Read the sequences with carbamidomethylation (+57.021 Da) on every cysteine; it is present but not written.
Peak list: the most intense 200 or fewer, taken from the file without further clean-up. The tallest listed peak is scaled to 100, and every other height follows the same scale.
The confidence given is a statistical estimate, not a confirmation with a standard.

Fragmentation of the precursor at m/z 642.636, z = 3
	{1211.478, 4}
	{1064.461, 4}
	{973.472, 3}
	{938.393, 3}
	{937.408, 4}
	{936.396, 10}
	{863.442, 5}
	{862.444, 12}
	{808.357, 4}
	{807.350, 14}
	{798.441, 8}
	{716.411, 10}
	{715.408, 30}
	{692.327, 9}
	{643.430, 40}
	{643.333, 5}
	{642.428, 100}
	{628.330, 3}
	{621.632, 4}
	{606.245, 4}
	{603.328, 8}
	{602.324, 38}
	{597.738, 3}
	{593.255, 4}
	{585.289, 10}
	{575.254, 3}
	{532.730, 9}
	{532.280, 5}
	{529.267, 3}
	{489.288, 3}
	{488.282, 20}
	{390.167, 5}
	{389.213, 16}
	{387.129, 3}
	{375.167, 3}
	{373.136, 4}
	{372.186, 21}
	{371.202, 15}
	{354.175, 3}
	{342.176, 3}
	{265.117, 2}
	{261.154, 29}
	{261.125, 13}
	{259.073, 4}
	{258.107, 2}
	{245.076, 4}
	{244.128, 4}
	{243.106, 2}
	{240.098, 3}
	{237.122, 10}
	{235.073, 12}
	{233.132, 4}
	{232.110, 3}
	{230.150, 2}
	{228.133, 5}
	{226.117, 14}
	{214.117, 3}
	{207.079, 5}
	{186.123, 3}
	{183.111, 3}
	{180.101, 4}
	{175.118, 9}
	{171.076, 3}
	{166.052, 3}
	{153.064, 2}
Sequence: M[+15.9949]STKEVDEQM[+15.9949]LNVQNK (confidence 50%); else M[+15.9949]STKEVDEQM[+15.9949]INVQNK (confidence 50%)
I/L variants: identical fragment masses.
Interpreted peaks (best match): 171.076 b2-64, 186.123 int NV-28, 207.079 a2, 214.117 int NV, 228.133 int LN, 230.150 int TK, 233.132 int M[+15.9949]L-28, 235.073 b2, 240.098 int EQ-18, 243.106 int QN, 244.128 y2-17, 245.076 int DE, 258.107 int EQ, 261.125 int M[+15.9949]L, 261.154 y2, 342.176 int NVQ, 371.202 y3-18, 372.186 y3-17, 373.136 int DEQ, 375.167 int M[+15.9949]LN, 389.213 y3, 488.282 y4, 489.288 y4 13C, 532.730 b9(2+), 575.254 b5-18, 585.289 y5-17, 593.255 b5, 597.738 b10-17(2+), 602.324 y5, 603.328 y5 13C, 606.245 b10(2+), 628.330 b6-64, 692.327 b6, 715.408 y6, 716.411 y6 13C, 798.441 y7-64, 807.350 b7, 808.357 b7 13C, 862.444 y7, 863.442 y7 13C, 936.396 b8, 937.408 b8 13C, 973.472 y8-17, 1064.461 b9, 1211.478 b10

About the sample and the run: The protease used was trypsin. Instrument used: Q Exactive.